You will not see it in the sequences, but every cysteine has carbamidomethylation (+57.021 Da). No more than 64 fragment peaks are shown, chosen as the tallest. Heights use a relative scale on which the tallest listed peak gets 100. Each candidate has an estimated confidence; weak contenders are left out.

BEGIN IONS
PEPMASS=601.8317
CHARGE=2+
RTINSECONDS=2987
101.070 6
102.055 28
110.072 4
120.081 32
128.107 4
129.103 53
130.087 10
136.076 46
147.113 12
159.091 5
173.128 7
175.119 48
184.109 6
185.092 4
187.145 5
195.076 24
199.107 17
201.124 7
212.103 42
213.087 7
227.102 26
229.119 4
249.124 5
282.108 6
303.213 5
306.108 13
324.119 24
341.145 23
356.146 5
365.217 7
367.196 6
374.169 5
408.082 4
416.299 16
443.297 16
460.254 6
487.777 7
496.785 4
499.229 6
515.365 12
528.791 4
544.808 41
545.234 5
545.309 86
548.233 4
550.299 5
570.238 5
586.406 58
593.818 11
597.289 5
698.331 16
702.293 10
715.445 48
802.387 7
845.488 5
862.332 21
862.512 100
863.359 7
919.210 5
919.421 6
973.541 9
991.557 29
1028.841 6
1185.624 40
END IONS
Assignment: NPEFEAVIKR [very strong]
Formula: C54H87N15O16
Precursor mass error: +2.8 ppm
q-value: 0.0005
Protein match: Male fertility factor kl5 (kl-5, Q5LJN5)
Taxon: Drosophila melanogaster
Precursor neutral mass: 1201.649 Da
Marked peaks: y7 862.512, y5 586.406, y6 715.445, y1 175.119, b2 212.103, y9++ 544.808, imm(F) 120.081, y8 991.557, imm(E) 102.055, internal PE 227.102, b2-NH3 195.076, b3-NH3 324.119, b3 341.145, internal PE-CO 199.107, y3 416.299, y4 515.365, y8-H2O 973.541, a2 184.109, y7-NH3 845.488, internal PEF 374.169, y2 303.213

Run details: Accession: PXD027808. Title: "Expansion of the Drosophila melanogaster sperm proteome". This sample is of Drosophila melanogaster origin. Recorded for this sample: strain: w1118; material: sperm from seminal vesicles; time: 7 days old; medium: cornmeal medium. Peptides were produced with trypsin as the protease. Spectra were acquired on Q Exactive.